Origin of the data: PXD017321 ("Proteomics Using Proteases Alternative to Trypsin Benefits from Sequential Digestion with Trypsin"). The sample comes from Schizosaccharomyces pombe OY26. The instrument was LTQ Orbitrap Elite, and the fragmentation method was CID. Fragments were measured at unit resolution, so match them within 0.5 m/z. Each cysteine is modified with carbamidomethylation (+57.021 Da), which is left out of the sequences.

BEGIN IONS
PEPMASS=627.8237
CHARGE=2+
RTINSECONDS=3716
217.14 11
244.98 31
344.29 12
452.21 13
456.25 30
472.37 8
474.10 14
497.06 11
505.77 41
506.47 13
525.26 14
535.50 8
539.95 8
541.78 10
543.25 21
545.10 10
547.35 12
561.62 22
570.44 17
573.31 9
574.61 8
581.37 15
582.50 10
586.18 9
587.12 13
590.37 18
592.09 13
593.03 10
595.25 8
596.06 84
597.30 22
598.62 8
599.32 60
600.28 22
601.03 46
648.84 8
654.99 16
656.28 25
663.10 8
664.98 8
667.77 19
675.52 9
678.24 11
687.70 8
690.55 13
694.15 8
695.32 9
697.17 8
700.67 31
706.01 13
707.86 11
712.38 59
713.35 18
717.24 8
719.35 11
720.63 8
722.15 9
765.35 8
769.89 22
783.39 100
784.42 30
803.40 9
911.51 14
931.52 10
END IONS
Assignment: DEVKAIFKSAM(+15.99) (almost certain, 99%)
Modified residues: oxidation on M11 | Calculated mass: 1253.6326 Da | Precursor mass error: +0.2 ppm | Explained intensity: 47% | Bonds covered: 8 of 10 | Source protein: Alcohol dehydrogenase 4 (adh4, Q09669) | Protein's organism: Schizosaccharomyces pombe | Precursor neutral mass: 1253.633 Da | Order not shown by the fragments: S9-M11
Assigned peaks:
  452.21 y4
  599.32 y5
  712.38 y6
  783.39 y7
  911.51 y8
  456.25 y8^2
  505.77 y9^2
  570.44 y10^2
  244.98 b2
  472.37 b4
  543.25 b5
  656.28 b6
  803.40 b7
  931.52 b8
  695.32 y6-17
  765.35 y7-18
  525.26 b5-18
  217.14 a2
  600.28 y5 iso1
  713.35 y6 iso1
  784.42 y7 iso1